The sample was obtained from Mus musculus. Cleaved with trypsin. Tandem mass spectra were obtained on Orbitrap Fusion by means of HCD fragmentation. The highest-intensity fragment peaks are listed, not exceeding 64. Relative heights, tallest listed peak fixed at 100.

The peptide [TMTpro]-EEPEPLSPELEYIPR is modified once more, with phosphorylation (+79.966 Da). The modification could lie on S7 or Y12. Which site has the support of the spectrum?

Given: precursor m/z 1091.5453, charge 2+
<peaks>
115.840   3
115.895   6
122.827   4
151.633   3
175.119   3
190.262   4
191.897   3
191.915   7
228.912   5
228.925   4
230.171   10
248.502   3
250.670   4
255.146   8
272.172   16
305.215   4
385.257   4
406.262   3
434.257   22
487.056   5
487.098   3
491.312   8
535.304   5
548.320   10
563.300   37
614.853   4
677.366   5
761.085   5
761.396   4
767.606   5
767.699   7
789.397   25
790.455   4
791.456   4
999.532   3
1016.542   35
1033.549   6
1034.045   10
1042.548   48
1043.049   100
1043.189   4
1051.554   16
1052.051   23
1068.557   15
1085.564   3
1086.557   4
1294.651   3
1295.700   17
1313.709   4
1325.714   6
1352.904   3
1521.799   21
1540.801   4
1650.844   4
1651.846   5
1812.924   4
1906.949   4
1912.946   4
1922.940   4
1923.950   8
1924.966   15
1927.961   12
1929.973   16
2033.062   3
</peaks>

The answer is S7, corresponding to [TMTpro]-EEPEPLS[Phospho]PELEYIPR. Agreement with y_4 at 548.320, y_5 at 677.366 and y_8 at 1016.542 is found for S7 but not for Y12.

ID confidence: very strong
Assignments: 175.119 [y_1] | 272.172 [y_2] | 385.257 [y_3] | 548.320 [y_4] | 677.366 [y_5] | 1016.542 [y_8] | 434.257 [b_1] | 563.300 [b_2] | 789.397 [b_4] | 999.532 [b_6] | 255.146 [y_2-17] | 1085.564 [y_9-98] | 1295.700 [y_11-98] | 1521.799 [y_13-98] | 761.396 [y_13-98^2+] | 1650.844 [y_14-98] | 1068.557 [b_7-98] | 1294.651 [b_9-98] | 1812.924 [b_13-98] | 406.262 [a_1] | 535.304 [a_2] | 1042.548 [precursor-98^2+] | 305.215 [intact tag] | 1043.049 [precursor-98^2+ iso1] | 1086.557 [y_9-98 iso1] | 1651.846 [y_14-98 iso1]